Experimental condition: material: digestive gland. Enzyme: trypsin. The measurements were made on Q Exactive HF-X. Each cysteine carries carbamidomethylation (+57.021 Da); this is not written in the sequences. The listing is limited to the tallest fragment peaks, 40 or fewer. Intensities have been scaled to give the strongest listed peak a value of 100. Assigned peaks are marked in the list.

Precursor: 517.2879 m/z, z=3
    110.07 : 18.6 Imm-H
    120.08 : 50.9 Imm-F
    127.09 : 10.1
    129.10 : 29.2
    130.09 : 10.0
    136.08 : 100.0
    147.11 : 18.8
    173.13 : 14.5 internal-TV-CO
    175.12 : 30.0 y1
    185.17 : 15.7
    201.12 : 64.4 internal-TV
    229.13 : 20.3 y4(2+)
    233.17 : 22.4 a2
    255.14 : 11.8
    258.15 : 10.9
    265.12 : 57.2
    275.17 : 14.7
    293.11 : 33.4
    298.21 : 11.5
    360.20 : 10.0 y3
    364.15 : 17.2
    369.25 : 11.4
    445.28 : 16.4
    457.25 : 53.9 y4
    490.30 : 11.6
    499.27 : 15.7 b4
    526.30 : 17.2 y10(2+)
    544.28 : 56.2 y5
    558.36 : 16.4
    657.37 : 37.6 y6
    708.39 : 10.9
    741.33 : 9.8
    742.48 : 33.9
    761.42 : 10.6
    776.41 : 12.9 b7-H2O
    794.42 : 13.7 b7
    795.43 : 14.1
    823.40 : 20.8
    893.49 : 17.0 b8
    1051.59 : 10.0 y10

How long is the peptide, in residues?
It has 14 residues.

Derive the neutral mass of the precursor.
Neutral mass = 3 × (m/z − 1.00728) = 1548.842 Da.

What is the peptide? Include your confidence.
#1 FITHPPTVLSPNAR, 0.99

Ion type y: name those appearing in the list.
y1, y3, y4, y5, y6 and y10.

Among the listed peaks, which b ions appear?
b4, b7 and b8.